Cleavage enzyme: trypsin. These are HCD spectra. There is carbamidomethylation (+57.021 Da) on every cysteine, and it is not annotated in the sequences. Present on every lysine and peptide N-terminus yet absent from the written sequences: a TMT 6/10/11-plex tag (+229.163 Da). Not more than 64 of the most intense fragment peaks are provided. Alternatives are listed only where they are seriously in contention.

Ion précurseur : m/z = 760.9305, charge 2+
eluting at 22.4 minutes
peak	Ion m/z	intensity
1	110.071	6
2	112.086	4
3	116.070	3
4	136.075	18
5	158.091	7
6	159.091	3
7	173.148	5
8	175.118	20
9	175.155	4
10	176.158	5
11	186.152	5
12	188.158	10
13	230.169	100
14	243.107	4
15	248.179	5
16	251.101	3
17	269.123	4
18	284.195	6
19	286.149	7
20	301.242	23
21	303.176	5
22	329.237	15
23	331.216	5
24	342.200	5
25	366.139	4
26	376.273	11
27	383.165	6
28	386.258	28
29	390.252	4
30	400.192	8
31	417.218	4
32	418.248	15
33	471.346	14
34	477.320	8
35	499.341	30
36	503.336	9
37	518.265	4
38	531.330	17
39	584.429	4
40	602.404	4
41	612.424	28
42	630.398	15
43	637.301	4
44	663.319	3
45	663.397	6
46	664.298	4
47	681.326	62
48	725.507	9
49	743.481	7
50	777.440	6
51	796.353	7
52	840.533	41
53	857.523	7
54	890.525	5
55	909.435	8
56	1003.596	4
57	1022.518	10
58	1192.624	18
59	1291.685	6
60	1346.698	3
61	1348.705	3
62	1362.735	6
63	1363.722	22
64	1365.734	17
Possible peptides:
* VGILLDYTNQR: 0.99
Modifications: only the fixed ones; Error: -6.4 ppm; Intensity explained: 67%; Cleavages seen: 10 of 10; Measured neutral mass: 1519.846 Da; Order taken from the database: none
Identified fragments:
intact tag	230.169
y5	681.326
b6	840.533
b3	499.341
b2	386.258
b4	612.424
a1	301.242
y1	175.118
immonium Y	136.075
y10	1192.624
b1	329.237
a3	471.346
y8	1022.518
b5	725.507
y7	909.435
y3-NH3	400.192
y2-NH3	286.149
y6	796.353
y1-NH3	158.091
internal GIL	284.195
internal LLD	342.200
y2	303.176
immonium R-NH3	112.086
b7	1003.596
y3	417.218
internal NQ	243.107
y4	518.265
a4	584.429
y5-NH3	664.298
y5-H2O	663.319